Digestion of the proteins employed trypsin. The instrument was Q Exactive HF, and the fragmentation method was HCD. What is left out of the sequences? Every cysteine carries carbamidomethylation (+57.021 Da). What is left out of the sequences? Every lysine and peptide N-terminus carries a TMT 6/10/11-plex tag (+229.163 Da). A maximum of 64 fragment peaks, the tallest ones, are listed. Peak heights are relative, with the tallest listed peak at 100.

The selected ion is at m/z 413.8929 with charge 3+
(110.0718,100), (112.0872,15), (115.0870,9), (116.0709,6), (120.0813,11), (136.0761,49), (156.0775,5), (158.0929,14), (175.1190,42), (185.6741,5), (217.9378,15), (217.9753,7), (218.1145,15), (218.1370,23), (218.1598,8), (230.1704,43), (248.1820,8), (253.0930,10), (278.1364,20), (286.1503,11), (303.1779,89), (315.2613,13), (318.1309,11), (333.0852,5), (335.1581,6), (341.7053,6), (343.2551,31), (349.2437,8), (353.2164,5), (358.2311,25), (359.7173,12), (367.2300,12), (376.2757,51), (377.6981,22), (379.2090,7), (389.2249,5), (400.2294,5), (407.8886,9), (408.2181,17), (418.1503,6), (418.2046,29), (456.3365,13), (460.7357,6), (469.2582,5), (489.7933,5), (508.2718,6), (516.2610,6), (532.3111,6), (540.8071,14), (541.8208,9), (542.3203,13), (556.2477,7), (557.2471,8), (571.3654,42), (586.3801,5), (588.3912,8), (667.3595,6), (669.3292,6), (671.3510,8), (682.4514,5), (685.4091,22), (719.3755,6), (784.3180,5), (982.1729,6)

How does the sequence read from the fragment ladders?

The precursor at m/z 413.8929 with charge 3+ has a neutral mass of 1238.657 Da.

For the y series, read from the C-terminus and start from water plus a proton (19.018):
y1 175.1190: +156.1012 = R
y2 303.1779: +128.0589 = Q
y3 418.2046: +115.0267 = D
What is left from the last y ion to MH+: 821.46 = an unread stretch

b ladder from the N-terminus, baseline proton = 1.007:
b1 343.2551: +342.2478 = L/I with the terminal +229.16
b2 456.3365: +113.0814 = L/I
b3 571.3654: +115.0289 = D
b4 685.4091: +114.0437 = N

Joining the ladders at b 685.4091 and y 418.2046: 137.06 = H

It matches LLDNHDQR, which is 1238.657 Da by calculation. The masses do not tell L from I, so that choice is not read from the ladders.

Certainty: 99%
Peak assignments:
  175.1190 y1
  303.1779 y2
  418.2046 y3
  278.1364 y4 2+
  335.1581 y5 2+
  343.2551 b1
  456.3365 b2
  571.3654 b3
  685.4091 b4
  158.0929 y1-NH3
  286.1503 y2-NH3
  460.7357 b6-NH3 2+
  315.2613 a1
  407.8886 prec-H2O 3+
  408.2181 prec-NH3 3+
  253.0930 int(HD)
  110.0718 imm(H)
  112.0872 imm(R-NH3)
  230.1704 whole tag